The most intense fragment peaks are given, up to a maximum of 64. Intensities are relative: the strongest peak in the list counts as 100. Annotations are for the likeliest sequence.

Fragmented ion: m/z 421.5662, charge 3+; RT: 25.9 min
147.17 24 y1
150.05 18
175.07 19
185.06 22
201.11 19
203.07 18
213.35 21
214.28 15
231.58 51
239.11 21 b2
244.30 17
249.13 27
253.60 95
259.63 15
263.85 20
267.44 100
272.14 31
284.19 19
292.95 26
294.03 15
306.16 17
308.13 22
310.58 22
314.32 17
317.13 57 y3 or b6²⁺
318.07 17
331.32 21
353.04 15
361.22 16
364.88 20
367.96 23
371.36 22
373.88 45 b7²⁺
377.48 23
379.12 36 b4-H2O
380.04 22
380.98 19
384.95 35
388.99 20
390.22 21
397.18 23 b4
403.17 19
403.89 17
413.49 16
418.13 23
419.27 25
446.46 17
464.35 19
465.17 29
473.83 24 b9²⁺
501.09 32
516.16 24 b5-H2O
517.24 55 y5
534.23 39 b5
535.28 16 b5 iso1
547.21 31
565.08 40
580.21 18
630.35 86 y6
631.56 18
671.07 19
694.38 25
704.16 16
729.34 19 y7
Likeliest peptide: HTASHVLAEAVK
Confidence in the match: confident, 99%
Modified residues: none
Formula: C55H91N17O17
Share of listed intensity explained: 27%
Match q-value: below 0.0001
Precursor neutral mass: 1261.677 Da
Stretches of unproven order: H1-T2, A3-S4, A8-E9, A10-V11

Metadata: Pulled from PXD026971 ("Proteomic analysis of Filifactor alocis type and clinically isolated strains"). The analysed material came from Filifactor alocis. The sample: material: cells; medium: fastidious anaerobe agar; time: 3 days; extract: tryptic digest (PreOmics iST). Enzyme used for proteolysis: trypsin. For these measurements the instrument was Orbitrap Fusion and fragmentation was done by HCD. Fragment tolerance: 0.5 m/z.